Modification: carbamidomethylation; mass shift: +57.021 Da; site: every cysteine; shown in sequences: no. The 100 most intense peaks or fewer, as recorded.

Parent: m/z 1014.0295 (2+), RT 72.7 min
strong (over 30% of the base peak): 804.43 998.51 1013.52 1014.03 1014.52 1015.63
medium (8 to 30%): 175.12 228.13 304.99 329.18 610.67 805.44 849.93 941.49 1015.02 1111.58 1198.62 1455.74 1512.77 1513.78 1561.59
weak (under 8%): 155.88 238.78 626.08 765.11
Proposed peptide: LNTWGGSLSIGHPFGATGVR, almost certain
Error: +3.0 ppm
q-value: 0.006
Observed mass: 2026.044 Da
Order not fixed by the main ion series: L1-N2, G6-L8, P13-V19
Fragment matches:
y1	175.12
y8	804.43
y9	941.49
y10	998.51
y11	1111.58
y12	1198.62
y15	1455.74
y16	1512.77
y17++	849.93
b2	228.13
b3	329.18
y16 isotope	1513.78

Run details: Protease for the digest: trypsin. Acquisition details: instrument Q Exactive HF-X, fragmentation HCD.